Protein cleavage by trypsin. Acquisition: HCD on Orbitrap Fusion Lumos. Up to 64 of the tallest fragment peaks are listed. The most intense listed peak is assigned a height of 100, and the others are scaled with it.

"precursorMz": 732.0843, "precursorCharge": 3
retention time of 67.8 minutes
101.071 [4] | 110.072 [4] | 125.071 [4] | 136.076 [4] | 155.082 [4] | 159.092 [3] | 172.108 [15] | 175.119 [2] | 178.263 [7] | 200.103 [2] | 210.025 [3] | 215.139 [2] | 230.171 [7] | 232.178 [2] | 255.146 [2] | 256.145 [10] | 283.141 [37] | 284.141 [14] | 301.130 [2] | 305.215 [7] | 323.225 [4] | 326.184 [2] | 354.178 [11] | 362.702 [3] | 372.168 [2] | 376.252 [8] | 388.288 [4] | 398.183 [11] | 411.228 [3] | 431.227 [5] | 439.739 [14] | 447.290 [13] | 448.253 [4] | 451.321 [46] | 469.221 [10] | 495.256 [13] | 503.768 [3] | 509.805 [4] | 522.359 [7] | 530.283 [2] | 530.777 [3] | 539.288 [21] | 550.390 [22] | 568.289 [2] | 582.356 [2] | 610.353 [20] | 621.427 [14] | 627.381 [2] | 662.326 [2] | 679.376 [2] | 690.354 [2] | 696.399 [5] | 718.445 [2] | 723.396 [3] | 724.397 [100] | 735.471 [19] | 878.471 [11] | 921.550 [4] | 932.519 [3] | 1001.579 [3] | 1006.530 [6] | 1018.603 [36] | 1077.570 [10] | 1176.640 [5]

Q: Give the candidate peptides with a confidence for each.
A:
  [TMTpro]-AAYNPGQAVPWNAVK[TMTpro] (confidence 0.99)

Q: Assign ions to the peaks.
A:
mz,ion
451.321,y1+
550.390,y2+
621.427,y3+
735.471,y4+
921.550,y5+
1018.603,y6+
509.805,y6++
376.252,b1+
447.290,b2+
610.353,b3+
724.397,b4+
878.471,b6+
1006.530,b7+
1077.570,b8+
1176.640,b9+
718.445,y4-NH3+
1001.579,y6-NH3+
582.356,a3+
696.399,a4+
155.082,int PG
172.108,int QA-CO
200.103,int QA
256.145,int PW-CO
283.141,int PGQ
284.141,int PW
301.130,int WN
354.178,int PGQA
372.168,int WNA
398.183,int PWN
469.221,int PWNA
568.289,int PWNAV
101.071,imm. Q
136.076,imm. Y
159.092,imm. W
305.215,cleaved tag

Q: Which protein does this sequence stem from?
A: Cell cycle and apoptosis regulator protein 2 (Ccar2, Q8VDP4), residues 98 to 112.

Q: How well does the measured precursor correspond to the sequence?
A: The deviation from the calculated m/z of 732.0803 is +5.4 ppm.

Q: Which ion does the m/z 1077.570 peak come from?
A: The m/z 1077.570 peak is b8+, meaning the first 8 residues (AAYNPGQA), charge 1+.